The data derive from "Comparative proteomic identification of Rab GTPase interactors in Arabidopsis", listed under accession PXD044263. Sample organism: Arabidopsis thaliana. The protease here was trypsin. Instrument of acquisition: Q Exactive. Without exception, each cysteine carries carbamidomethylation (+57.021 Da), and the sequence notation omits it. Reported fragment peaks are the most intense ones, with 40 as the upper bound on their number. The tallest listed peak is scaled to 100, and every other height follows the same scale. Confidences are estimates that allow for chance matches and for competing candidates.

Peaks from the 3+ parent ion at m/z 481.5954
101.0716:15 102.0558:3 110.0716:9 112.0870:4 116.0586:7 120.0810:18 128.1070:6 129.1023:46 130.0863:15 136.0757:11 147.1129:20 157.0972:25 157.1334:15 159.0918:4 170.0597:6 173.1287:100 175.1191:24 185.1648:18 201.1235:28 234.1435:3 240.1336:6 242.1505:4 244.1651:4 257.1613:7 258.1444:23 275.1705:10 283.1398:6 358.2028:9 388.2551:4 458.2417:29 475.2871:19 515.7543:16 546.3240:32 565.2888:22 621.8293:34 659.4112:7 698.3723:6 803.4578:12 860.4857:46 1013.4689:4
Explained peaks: a2 = 173.1287, y11^2 = 621.8293, y8^2 = 458.2417, b2 = 201.1235, y1 = 175.1191, y10^2 = 565.2888, y9^2 = 515.7543, imm. Q = 101.0716, y6^2 = 358.2028, y6-NH3 = 698.3723, imm. R-NH3 = 112.0870, y9-NH3 = 1013.4689, imm. E = 102.0558
Possible identities:
- TVIVDAEAAQNRR (99%)
Modified residues: none
Elemental formula: C59H103N21O21
Bond coverage: 6 of 12
Stretches of unproven order: T1-V2, A6-E7, A8-R12